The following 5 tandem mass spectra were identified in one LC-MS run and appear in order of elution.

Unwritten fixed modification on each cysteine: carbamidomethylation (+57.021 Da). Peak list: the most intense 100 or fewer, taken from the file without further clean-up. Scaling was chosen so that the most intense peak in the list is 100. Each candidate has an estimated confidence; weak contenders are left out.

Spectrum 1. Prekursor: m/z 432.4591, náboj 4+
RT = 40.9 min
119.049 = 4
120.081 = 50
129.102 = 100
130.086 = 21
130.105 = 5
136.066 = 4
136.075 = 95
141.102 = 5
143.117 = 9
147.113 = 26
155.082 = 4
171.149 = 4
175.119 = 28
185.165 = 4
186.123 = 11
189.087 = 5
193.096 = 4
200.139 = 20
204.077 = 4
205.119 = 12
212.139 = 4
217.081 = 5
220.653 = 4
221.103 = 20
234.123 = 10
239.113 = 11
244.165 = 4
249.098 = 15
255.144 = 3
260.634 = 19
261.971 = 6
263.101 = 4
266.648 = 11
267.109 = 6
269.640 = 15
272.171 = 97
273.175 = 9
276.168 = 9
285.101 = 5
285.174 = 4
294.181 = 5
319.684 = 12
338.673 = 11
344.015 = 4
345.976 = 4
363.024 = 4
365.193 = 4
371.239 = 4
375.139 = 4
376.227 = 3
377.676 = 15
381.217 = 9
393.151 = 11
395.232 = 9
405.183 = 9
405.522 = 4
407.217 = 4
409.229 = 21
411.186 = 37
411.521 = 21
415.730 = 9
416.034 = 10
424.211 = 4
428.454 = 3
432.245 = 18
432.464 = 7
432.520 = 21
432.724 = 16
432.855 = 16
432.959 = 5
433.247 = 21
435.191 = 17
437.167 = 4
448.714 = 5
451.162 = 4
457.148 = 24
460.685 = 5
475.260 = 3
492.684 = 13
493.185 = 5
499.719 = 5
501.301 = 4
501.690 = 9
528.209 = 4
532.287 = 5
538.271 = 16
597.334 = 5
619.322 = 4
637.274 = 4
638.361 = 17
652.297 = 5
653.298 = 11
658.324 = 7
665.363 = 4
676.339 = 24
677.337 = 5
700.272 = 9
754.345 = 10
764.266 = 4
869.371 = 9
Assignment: GKKGPENFDTDEHPR (99%)
Modified residues: none | Backbone bonds with an ion: 10 of 14 | Neutral mass: 1725.807 Da
Peak assignments:
175.119: y1 +R
272.171: y2 +P
409.229: y3 +H
205.119: y3^2+
538.271: y4 +E
269.640: y4^2+
653.298: y5 +D
754.345: y6 +T
377.676: y6^2+
869.371: y7 +D
435.191: y7^2+
186.123: b2 +GK
371.239: b4 +KG
597.334: b6 +PE
255.144: y2-NH3
260.634: y4-H2O^2+
499.719: y8-H2O^2+
120.081: imm. F
273.175: y2 M+1

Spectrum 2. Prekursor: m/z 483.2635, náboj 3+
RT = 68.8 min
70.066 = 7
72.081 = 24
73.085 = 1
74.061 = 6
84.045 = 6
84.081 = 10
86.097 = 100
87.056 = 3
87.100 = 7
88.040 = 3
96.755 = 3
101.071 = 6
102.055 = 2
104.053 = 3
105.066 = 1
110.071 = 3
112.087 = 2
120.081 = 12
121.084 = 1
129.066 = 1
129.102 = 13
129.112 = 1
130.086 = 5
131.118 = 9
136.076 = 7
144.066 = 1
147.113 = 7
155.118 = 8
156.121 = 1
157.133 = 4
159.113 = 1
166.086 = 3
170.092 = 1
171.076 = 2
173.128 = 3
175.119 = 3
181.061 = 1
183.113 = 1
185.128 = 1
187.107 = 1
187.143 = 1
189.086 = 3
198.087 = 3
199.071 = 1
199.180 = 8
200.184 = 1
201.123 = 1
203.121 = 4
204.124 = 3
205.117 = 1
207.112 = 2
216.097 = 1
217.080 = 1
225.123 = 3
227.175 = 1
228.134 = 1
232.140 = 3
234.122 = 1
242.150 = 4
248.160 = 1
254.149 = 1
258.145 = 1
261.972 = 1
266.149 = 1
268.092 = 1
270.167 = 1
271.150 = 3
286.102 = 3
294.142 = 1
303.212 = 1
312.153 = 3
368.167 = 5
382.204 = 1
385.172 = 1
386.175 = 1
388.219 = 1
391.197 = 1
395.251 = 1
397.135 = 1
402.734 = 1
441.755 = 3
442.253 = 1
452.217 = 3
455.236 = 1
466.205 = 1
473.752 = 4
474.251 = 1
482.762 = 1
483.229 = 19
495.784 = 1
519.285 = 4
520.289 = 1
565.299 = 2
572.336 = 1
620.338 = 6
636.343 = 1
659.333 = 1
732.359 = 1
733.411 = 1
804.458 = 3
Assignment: LQDTSVALTSERK (99%)
Modified residues: none | Backbone bonds with an ion: 8 of 12 | Neutral mass: 1446.769 Da
Peak assignments:
147.113: y1 +K
74.061: y1^2+
303.212: y2 +R
519.285: y4 +SE
620.338: y5 +T
733.411: y6 +L
804.458: y7 +A
402.734: y7^2+
495.784: y9^2+ +SV
242.150: b2 +LQ
129.102: y1-H2O
130.086: y1-NH3
659.333: y12-NH3^2+
225.123: b2-NH3
157.133: int(AL-CO)
159.113: int(SV-CO)
171.076: int(TS-H2O)
185.128: int(AL)
187.107: int(SV)
189.086: int(TS)
199.071: int(DT-H2O)
217.080: int(DT)
258.145: int(SVA)
72.081: imm. V
84.045: imm. E-H2O
84.081: imm. K-NH3
86.097: imm. L/I
88.040: imm. D
101.071: imm. Q
102.055: imm. E
112.087: imm. R-NH3
129.112: imm. R
73.085: imm. V M+1
87.100: imm. L/I M+1
520.289: y4 M+1

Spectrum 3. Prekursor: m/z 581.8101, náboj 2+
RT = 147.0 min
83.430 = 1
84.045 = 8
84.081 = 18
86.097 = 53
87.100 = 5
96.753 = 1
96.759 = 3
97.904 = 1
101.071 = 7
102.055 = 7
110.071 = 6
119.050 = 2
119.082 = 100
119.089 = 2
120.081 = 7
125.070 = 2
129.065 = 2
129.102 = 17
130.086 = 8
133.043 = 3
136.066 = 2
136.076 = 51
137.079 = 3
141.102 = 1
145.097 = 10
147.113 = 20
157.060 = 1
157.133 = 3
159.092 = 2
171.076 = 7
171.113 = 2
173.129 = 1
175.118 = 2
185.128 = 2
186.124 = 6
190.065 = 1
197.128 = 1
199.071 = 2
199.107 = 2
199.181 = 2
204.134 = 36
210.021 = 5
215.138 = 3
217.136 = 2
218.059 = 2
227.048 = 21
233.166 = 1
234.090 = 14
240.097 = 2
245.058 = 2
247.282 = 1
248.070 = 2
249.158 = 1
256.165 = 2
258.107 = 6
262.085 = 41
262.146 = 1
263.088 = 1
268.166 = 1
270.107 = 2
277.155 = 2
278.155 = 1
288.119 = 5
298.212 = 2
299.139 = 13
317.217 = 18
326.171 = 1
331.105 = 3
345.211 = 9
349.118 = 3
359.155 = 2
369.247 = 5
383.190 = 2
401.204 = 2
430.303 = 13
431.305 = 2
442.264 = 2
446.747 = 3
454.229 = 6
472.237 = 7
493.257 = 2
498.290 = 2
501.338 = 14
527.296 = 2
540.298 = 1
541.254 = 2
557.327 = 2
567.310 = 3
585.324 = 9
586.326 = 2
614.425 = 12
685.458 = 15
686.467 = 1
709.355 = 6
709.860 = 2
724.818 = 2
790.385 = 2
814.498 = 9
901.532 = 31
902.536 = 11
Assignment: TCSEAIALIGK (99%)
Modified residues: only the fixed ones | Backbone bonds with an ion: 9 of 10 | Neutral mass: 1161.606 Da
Peak assignments:
147.113: y1 +K
204.134: y2 +G
317.217: y3 +I
430.303: y4 +L
501.338: y5 +A
614.425: y6 +I
685.458: y7 +A
814.498: y8 +E
901.532: y9 +S
262.085: b2 +TC
349.118: b3 +S
129.102: y1-H2O
130.086: y1-NH3
186.124: y2-H2O
442.264: y9-H2O^2+
331.105: b3-H2O
234.090: a2
157.133: int(AI-CO)
171.113: int(IG)
185.128: int(AI)
248.070: int(CS)
256.165: int(AIA)
270.107: int(SEA-H2O)
288.119: int(SEA)
298.212: int(IAL)
369.247: int(AIAL)
401.204: int(SEAI)
84.045: imm. E-H2O
84.081: imm. K-NH3
86.097: imm. L/I
102.055: imm. E
133.043: imm. C(cam)
87.100: imm. L/I M+1
263.088: b2 M+1
431.305: y4 M+1
686.467: y7 M+1
902.536: y9 M+1

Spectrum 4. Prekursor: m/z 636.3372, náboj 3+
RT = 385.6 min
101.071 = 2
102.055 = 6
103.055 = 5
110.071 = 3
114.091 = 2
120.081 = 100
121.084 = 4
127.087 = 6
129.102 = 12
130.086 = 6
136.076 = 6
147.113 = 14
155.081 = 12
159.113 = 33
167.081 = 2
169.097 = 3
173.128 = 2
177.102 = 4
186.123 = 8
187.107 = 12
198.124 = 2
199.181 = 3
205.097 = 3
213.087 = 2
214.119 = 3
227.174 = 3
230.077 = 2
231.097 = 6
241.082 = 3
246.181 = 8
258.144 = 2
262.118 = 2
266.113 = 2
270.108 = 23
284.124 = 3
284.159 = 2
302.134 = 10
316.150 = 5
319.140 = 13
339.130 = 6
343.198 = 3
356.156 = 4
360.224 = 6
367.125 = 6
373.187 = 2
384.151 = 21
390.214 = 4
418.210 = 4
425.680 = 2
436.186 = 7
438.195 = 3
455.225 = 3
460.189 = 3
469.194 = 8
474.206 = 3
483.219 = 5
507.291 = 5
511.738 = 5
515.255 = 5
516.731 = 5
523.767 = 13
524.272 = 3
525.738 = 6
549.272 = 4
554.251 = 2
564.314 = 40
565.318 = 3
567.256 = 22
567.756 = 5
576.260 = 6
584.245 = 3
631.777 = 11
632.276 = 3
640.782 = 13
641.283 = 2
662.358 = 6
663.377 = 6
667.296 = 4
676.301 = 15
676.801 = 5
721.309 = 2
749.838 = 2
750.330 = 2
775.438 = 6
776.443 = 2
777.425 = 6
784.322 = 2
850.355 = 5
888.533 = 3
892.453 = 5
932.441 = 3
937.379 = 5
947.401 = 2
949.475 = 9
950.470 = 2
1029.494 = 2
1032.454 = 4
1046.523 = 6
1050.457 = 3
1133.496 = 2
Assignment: GQKVEYQDALLLLCEK (90%)
Modified residues: only the fixed ones | Backbone bonds with an ion: 6 of 15 | Neutral mass: 1905.990 Da
Peak assignments:
147.113: y1 +K
436.186: y3 +CE
549.272: y4 +L
662.358: y5 +L
775.438: y6 +L
888.533: y7 +L
129.102: y1-H2O
130.086: y1-NH3
258.144: y2-H2O
198.124: b4-H2O^2+
101.071: imm. Q
102.055: imm. E
136.076: imm. Y
776.443: y6 M+1
Probable second peptide in the scan: SVEMHHESLTEAFPGDNVGFNVK, 4+, precursor 636.80. Ions: b2 187.107, y2 246.181, b3 316.150, y3 360.224, y4 507.291, y5 564.314, b6 721.309, y7 777.425, b7 850.355, y8 892.453, b8 937.379, y9 949.475, y10 1046.523

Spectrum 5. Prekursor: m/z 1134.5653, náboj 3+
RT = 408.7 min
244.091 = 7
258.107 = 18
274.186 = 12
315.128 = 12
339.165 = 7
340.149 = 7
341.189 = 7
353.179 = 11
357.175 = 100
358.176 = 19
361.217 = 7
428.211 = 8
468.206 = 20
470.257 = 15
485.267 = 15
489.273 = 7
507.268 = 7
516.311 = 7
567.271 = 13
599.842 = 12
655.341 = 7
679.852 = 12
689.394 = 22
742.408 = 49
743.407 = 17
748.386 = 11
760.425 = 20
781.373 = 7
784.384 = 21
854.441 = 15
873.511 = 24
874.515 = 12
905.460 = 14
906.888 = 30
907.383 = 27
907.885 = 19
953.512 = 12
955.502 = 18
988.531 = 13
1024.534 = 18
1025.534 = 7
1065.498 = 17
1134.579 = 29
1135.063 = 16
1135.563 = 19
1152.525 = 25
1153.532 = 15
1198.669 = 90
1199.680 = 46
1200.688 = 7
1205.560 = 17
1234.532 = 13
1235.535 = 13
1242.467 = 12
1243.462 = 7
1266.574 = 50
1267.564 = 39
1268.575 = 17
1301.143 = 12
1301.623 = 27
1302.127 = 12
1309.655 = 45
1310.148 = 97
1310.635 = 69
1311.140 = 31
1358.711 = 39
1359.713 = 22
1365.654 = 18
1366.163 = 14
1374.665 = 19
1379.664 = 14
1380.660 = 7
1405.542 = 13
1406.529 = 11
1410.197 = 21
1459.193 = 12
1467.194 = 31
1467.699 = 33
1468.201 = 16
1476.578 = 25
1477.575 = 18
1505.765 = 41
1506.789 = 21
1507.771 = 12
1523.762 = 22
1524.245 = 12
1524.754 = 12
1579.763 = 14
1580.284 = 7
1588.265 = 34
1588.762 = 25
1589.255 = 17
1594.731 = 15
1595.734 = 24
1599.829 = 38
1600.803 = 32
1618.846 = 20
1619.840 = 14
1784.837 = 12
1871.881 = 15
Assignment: VQEINAEPGTILHEYINTINSCYPEEIVR (99%)
Modified residues: only the fixed ones | Backbone bonds with an ion: 13 of 28 | Neutral mass: 3400.674 Da
Peak assignments:
274.186: y2 +VR
516.311: y4 +EI
742.408: y6 +PE
905.460: y7 +Y
1065.498: y8 +C
1152.525: y9 +S
1266.574: y10 +N
1379.664: y11 +I
1594.731: y13 +NT
1309.655: y22^2+
357.175: b3 +VQE
470.257: b4 +I
655.341: b6 +NA
784.384: b7 +E
1301.143: y22-NH3^2+
1365.654: y23-NH3^2+
339.165: b3-H2O
340.149: b3-NH3
567.271: b5-NH3
315.128: int(NAE)
428.211: int(EINA)
358.176: b3 M+1
743.407: y6 M+1
1153.532: y9 M+1
1310.148: y22^2+ M+1
1366.163: y23-NH3^2+ M+1
1380.660: y11 M+1
1595.734: y13 M+1

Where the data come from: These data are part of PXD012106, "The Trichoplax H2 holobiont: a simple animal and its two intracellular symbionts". The sample analysed here came from Trichoplax sp. H2. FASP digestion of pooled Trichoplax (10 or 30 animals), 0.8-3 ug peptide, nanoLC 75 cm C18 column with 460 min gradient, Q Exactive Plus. Sample conditions: material: whole animals. The peptides result from digestion with trypsin. Fragmentation | HCD.